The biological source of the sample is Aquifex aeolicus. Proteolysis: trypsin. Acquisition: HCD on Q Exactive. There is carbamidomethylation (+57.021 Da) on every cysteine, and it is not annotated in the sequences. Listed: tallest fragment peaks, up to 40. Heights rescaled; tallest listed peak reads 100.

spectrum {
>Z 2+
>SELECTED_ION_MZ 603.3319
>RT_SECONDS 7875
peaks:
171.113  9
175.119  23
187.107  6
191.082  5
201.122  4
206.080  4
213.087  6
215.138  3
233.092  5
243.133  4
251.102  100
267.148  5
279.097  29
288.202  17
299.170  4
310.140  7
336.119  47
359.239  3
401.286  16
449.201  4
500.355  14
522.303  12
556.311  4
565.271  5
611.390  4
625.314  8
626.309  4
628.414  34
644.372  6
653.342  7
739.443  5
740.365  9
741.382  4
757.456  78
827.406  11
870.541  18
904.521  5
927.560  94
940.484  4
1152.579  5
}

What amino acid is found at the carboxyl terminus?
That is arginine (R).

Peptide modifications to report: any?
Nope.

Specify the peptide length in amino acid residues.
A total of 10 residues.

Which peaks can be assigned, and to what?
175.12 y1, 288.20 y2, 401.29 y3, 500.36 y4, 628.41 y5, 757.46 y6, 870.54 y7, 927.56 y8, 279.10 b2, 336.12 b3, 449.20 b4, 611.39 y5-NH3, 739.44 y6-H2O, 251.10 a2, 171.11 internal GL, 215.14 internal LE-CO, 243.13 internal LE

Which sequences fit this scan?
1) DYGLEQVLLR, probability 99%
Probable second peptide in the scan: ASLGQVPPDLSSMYLAR (3+), giving 359.24 y3, 522.30 y4, 556.31 b6, 653.34 y5, 827.41 y7